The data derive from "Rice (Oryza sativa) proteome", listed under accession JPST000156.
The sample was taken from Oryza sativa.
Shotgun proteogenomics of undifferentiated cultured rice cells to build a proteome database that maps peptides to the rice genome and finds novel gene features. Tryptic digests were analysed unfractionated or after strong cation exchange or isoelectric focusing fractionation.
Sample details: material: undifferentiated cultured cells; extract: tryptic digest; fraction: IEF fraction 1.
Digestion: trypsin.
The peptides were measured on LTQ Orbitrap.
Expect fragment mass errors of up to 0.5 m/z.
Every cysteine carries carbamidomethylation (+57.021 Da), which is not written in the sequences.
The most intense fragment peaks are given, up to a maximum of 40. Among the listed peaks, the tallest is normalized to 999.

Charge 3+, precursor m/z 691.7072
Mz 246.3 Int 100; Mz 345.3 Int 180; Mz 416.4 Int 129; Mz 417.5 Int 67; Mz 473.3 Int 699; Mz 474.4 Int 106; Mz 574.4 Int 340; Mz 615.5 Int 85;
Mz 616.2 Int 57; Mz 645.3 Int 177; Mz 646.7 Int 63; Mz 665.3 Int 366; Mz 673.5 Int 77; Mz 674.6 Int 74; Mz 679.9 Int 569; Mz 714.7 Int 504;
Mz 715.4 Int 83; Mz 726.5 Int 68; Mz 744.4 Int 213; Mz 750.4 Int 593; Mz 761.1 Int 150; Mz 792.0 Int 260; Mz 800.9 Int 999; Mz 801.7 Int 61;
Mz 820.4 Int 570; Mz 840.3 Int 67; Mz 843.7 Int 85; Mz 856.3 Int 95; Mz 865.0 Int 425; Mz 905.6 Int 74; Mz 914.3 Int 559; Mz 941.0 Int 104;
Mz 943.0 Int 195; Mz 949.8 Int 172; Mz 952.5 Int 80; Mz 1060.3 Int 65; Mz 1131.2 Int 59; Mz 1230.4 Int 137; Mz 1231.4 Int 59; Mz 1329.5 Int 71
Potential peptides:
* VASDSTTVLADAVVVATGAVAR	confident, 99%
PTMs: none; Chemical formula: C88H153N25O32; Calculated mass: 2072.1113 Da; Bonds covered: 10 of 21; Source protein: Thioredoxin reductase NTRB (NTRB, Q6ZFU6); Residues: 106-127; Protein's organism: Oryza sativa; Order not shown by the fragments: V1-A2, S3-D11, A12-V13, A21-R22
Marked peaks: b17++ 800.9; y5 473.3; b16++ 750.4; b18-H2O++ 820.4; b20++ 914.3; b15++ 714.7; b19++ 865.0; b14++ 665.3; y6 574.4; b17-H2O++ 792.0; y8 744.4; y3 345.3; y7 645.3; y4 416.4; y5 M+1 474.4; b21-H2O++ 941.0; y2 246.3; b9-H2O or b19-H2O++ 856.3; y9 843.7; y20++ 952.5; b20-H2O++ 905.6; b14 1329.5; y8-H2O 726.5; b11 1060.3; b13++ 616.2